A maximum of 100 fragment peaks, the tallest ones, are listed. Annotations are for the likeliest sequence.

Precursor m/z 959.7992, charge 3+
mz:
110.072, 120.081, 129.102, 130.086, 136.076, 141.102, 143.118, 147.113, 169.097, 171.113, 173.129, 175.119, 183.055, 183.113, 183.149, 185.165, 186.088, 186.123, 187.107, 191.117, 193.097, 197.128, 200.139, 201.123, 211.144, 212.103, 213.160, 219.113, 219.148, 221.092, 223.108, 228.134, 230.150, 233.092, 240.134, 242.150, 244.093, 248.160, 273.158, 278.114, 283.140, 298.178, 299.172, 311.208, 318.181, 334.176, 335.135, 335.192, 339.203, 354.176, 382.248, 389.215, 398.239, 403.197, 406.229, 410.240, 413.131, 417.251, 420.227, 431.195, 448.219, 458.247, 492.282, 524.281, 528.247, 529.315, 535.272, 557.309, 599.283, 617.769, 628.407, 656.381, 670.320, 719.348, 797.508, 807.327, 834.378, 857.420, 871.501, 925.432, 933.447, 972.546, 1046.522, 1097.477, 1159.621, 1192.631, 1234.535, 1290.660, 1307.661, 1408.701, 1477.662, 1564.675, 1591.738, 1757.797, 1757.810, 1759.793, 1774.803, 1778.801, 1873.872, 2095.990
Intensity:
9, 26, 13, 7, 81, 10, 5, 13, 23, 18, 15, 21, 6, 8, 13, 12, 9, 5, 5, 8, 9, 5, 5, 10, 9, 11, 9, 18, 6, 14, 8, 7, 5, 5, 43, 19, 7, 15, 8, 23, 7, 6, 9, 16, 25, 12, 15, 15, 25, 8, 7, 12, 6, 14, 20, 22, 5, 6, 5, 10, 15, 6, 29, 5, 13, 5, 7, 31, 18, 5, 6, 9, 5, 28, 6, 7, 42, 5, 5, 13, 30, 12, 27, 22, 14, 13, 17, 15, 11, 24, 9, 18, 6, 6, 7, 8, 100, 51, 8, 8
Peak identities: y1 = 147.113 | y2 = 248.160 | y3 = 335.192 | y4 = 406.229 | y5 = 535.272 | y8 = 925.432 | y10 = 1097.477 | y11 = 1234.535 | y11²⁺ = 617.769 | y14 = 1564.675 | y16 = 1774.803 | y17 = 1873.872 | b2 = 171.113 | b3 = 334.176 | b4 = 448.219 | y1-H2O = 129.102 | y1-NH3 = 130.086 | y2-H2O = 230.150 | b4-NH3 = 431.195 | b5-NH3 = 528.247 | b6-NH3 = 599.283 | b7-NH3 = 670.320 | a2 = 143.118 | a4 = 420.227 | int PAA = 240.134 | int AAV = 242.150 | int NPA = 283.140 | int PIS = 298.178 | int VAF = 318.181 | int GYN = 335.135 | int PAAV = 339.203 | int NPAA = 354.176 | int AVAF = 389.215 | int PAAVA = 410.240 | int VAFV = 417.251 | int PAAVAF = 557.309 | Imm-H = 110.072 | Imm-F = 120.081 | Imm-Y = 136.076
Peptide candidates:
1. IGYNPAAVAFVPISGWHGDNM(diox)LEASTK (confidence 0.85)
Modified residues: dioxidation on M21
Monoisotopic mass: 2876.3803 Da
Error: -1.6 ppm
Precursor neutral mass: 2876.376 Da

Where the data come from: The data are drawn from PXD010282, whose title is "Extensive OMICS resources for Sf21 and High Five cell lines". The study's record names Spodoptera frugiperda and Trichoplusia ni. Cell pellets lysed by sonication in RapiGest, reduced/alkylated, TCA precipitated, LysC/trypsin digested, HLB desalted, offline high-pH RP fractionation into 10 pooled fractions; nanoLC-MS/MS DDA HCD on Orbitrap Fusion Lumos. Sample conditions: strain: Sf21; material: cells; extract: tryptic peptides, high pH reversed-phase prefractionated; method: MaxQuant Andromeda peak list, HCD FTMS. Protein digestion was performed with trypsin. Fragment peaks have been charge-reduced to 1+ wherever their charge could be determined.